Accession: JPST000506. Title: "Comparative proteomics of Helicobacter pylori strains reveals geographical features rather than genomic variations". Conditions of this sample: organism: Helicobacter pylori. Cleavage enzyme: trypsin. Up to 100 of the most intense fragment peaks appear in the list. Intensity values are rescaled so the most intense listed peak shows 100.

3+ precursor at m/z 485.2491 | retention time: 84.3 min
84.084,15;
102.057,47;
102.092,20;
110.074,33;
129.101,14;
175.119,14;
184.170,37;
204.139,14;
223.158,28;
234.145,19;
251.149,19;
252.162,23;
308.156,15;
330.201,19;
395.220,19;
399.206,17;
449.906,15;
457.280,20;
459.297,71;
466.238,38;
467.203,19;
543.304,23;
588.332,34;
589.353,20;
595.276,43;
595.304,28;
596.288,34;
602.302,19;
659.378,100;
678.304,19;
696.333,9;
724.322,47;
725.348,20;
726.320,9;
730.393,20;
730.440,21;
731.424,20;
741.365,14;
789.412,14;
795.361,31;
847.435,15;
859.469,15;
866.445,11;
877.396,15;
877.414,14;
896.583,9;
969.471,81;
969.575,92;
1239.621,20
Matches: {"HLTNEEAAE[Carbamidomethyl]VRK": "doubtful", "HLTNEEAAEVRK[Carbamidomethyl]": "doubtful"}
Precursor neutral mass: 1452.725 Da
Interpreted peaks (best match):
110.074 → immonium H
129.101 → y1-18
223.158 → a2
251.149 → b2
330.201 → y5^2
466.238 → b4
588.332 → y4
595.276 → b5
602.302 → y10^2
659.378 → y5
724.322 → b6
795.361 → b7
859.469 → y7